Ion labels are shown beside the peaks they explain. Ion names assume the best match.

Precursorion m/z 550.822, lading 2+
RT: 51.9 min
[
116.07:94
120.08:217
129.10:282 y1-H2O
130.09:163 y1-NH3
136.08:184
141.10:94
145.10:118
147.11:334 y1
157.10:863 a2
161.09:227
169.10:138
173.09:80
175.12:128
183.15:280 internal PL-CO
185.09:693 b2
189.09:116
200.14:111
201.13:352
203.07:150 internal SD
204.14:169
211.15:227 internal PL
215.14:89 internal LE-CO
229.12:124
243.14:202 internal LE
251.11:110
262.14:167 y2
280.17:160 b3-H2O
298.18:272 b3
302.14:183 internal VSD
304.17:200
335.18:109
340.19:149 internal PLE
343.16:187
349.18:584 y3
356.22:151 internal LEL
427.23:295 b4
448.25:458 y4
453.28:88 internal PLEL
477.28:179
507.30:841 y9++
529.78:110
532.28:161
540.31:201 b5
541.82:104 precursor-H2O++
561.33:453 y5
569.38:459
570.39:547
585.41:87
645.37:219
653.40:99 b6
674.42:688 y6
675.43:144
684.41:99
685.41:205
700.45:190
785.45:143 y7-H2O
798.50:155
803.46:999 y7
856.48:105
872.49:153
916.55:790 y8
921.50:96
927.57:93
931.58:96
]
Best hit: SPLELIVSDK - near certain, 99%
Mods: none
Chemical formula: C49H85N11O17
Calculated mass: 1099.6125 Da
Matched intensity: 63%
Backbone bonds with an ion: 9 of 9
Probable co-eluting peptide: DINLIIDER/2 at m/z 550.81, with y1 175.12, b2 229.12, y2 304.17, b3 343.16, y4 532.28, y5 645.37, y7 872.49

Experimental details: Sample details: material: bacterial cells; medium: meat simulation medium; time: exponential growth phase. Proteolytic enzyme: trypsin. Instrument = Q Exactive HF-X; fragmentation = HCD.